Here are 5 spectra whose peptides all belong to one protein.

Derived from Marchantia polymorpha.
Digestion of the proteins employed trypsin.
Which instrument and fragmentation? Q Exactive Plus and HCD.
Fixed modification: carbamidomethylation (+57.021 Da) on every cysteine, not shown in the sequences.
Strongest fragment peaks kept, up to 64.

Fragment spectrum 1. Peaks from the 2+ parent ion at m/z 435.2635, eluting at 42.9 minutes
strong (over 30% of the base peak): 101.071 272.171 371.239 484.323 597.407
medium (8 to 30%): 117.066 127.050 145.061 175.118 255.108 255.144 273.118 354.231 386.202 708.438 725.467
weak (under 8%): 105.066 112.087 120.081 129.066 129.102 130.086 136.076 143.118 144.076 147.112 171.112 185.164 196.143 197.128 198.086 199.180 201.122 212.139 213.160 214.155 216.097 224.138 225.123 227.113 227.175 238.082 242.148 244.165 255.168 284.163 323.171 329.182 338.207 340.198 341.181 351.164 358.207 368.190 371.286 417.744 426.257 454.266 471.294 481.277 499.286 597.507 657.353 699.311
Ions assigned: y1 +R = 175.12 | y2 +P = 272.17 | y3 +V = 371.24 | y4 +L = 484.32 | y5 +L = 597.41 | y6 +Q = 725.47 | b2 +GS = 145.06 | b3 +Q = 273.12 | b4 +L = 386.20 | b5 +L = 499.29 | y2-NH3 = 255.14 | y6-NH3 = 708.44 | b2-H2O = 127.05 | b3-H2O = 255.11 | b4-H2O = 368.19 | b5-H2O = 481.28 | a2 = 117.07 | a4 = 358.21 | a5 = 471.29 | precursor-H2O²⁺ = 426.26 | int. LV-CO = 185.16 | int. VP = 197.13 | int. SQ-H2O = 198.09 | int. LL-CO = 199.18 | int. LV = 213.16 | int. QL-CO = 214.16 | int. SQ = 216.10 | int. LL = 227.18 | int. QL = 242.15 | int. SQL = 329.18 | Imm-Q = 101.07 | Imm-R-NH3 = 112.09
Matches:
  GSQLLVPR (99%)

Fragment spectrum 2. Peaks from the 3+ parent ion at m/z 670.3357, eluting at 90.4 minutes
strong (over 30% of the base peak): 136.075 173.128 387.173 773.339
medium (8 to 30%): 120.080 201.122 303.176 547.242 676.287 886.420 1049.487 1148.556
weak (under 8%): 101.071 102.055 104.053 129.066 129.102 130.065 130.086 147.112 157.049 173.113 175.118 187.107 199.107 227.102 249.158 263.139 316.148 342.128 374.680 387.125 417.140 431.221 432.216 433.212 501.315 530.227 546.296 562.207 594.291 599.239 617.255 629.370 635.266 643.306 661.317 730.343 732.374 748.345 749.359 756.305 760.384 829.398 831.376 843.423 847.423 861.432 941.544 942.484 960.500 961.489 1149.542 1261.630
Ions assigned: y1 +R = 175.12 | y2 +Q = 303.18 | y3 +E = 432.22 | y4 +D = 547.24 | y5 +E = 676.29 | y6 +P = 773.34 | y6²⁺ = 387.17 | y7 +L = 886.42 | y8 +Y = 1049.49 | y9 +V = 1148.56 | y10 +L = 1261.63 | y14²⁺ = 847.42 | b2 +SL = 201.12 | b3 +D = 316.15 | b6 +ATM(ox) = 635.27 | b7 +L = 748.35 | b8 +L = 861.43 | b9 +V = 960.50 | y6-NH3 = 756.31 | b6-H2O = 617.26 | b7-H2O = 730.34 | b8-H2O = 843.42 | b9-H2O = 942.48 | a2 = 173.13 | int. PE-CO = 199.11 | int. PE = 227.10 | int. VY = 263.14 | int. PED = 342.13 | int. ATM(ox)L = 433.21 | Imm-Q = 101.07 | Imm-E = 102.06 | Imm-M = 104.05 | Imm-Y = 136.08
Matches:
  SLDATM(ox)LLVYLPEDEQR (99%)

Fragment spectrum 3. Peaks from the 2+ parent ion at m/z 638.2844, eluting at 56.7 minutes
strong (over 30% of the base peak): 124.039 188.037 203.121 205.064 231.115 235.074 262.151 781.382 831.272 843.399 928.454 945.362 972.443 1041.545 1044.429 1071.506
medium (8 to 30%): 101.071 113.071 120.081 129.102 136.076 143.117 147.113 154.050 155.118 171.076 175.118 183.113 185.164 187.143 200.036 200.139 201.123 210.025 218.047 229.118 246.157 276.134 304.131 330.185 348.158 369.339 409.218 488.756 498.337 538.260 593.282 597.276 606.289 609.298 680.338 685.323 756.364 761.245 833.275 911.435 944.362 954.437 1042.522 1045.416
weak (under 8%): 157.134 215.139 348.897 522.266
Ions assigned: y1 +R = 175.12 | y2 +A = 246.16 | y3 +Y = 409.22 | y4 +E = 538.26 | y5 +F = 685.32 | y6 +A = 756.36 | y7 +S = 843.40 | y8 +E = 972.44 | y9 +V = 1071.51 | b2 +GM(ox) = 205.06 | b3 +V = 304.13 | y8-H2O = 954.44 | a3 = 276.13 | precursor-CH4SO²⁺ = 606.29 | Imm-F = 120.08 | Imm-Y = 136.08
Matches:
  GM(ox)VESAFEYAR (99%)

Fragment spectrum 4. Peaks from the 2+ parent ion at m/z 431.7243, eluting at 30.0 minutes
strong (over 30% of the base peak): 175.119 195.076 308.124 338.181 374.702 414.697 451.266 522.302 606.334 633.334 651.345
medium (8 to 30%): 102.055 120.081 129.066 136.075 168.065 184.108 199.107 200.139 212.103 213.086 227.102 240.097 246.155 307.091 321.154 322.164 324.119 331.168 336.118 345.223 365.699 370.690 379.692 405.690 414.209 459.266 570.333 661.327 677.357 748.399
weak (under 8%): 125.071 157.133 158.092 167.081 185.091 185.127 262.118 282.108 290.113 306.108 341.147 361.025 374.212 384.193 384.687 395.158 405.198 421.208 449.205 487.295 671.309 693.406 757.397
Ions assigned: y1 +R = 175.12 | y2 +Y = 338.18 | y3 +L = 451.27 | y4 +A = 522.30 | y5 +E = 651.35 | y6 +P = 748.40 | y6²⁺ = 374.70 | b2 +NP = 212.10 | b3 +E = 341.15 | y1-NH3 = 158.09 | y2-NH3 = 321.15 | y5-H2O = 633.33 | y6-H2O²⁺ = 365.70 | b2-NH3 = 195.08 | b3-NH3 = 324.12 | b4-NH3 = 395.16 | b6-NH3 = 671.31 | a2 = 184.11 | int. AL-CO = 157.13 | int. AL = 185.13 | int. PE-CO = 199.11 | int. PE = 227.10 | Imm-E = 102.06 | Imm-Y = 136.08
Matches:
  NPEALYR (99%)

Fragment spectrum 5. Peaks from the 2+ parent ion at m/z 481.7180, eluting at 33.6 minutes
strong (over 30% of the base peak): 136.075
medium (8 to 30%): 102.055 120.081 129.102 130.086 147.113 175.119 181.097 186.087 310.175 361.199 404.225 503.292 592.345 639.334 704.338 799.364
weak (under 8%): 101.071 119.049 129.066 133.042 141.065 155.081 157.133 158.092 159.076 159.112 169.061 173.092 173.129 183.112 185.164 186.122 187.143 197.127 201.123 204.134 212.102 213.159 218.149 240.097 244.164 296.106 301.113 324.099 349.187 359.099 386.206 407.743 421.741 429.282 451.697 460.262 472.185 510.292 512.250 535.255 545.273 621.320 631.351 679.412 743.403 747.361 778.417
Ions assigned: y1 +K = 147.11 | y2 +Y = 310.18 | y4 +SI = 510.29 | y5 +E = 639.33 | y6 +C = 799.36 | b2 +YC = 324.10 | y1-H2O = 129.10 | y1-NH3 = 130.09 | y5-H2O = 621.32 | a2 = 296.11 | Imm-E = 102.06 | Imm-C(cam) = 133.04 | Imm-Y = 136.08
Matches:
  YCESIYK (98%)

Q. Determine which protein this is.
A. 4-hydroxy-3-methylbut-2-en-1-yl diphosphate synthase (ferredoxin), chloroplastic (AXG93_4874s1380, A0A176WGN2).

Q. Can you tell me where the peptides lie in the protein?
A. GSQLLVPR (75-82), YCESIYK (85-91), GMVESAFEYAR (266-276), NPEALYR (435-441), SLDATMLLVYLPEDEQR (544-560).

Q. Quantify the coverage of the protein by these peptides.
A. The protein has 750 residues and they cover 50 of them (7%).